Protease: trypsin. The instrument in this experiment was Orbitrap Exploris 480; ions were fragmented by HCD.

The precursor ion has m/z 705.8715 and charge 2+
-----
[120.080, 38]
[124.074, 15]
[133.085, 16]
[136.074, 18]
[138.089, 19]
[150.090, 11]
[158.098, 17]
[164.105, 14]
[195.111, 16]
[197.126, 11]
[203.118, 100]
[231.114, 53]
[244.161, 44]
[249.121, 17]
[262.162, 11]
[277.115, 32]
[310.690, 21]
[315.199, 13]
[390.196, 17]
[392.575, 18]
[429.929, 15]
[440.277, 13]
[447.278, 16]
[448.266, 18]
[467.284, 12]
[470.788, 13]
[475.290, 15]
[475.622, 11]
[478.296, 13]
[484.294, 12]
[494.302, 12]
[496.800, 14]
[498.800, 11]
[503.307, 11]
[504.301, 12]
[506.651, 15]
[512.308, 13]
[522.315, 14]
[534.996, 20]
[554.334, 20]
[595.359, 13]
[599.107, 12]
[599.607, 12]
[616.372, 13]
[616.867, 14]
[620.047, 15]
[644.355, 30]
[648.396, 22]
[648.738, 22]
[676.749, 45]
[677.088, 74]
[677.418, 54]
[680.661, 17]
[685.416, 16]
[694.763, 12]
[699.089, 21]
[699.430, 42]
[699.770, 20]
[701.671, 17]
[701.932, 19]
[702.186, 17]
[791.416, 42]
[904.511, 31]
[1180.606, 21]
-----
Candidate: MVFELFTDIAPK (0.99)
Modified residues: none | Theoretical neutral mass: 1409.7265 Da | Error: +1.4 ppm | Measured neutral mass: 1409.728 Da | Order taken from the database: M1-V2, F3-E4, T7-I9, P11-K12
Marked peaks:
m/z 244.161: y_2+
m/z 315.199: y_3+
m/z 644.355: y_6+
m/z 791.416: y_7+
m/z 904.511: y_8+
m/z 1180.606: y_10+
m/z 231.114: b_2+
m/z 203.118: a_2+
m/z 390.196: FEL internal
m/z 120.080: Imm-F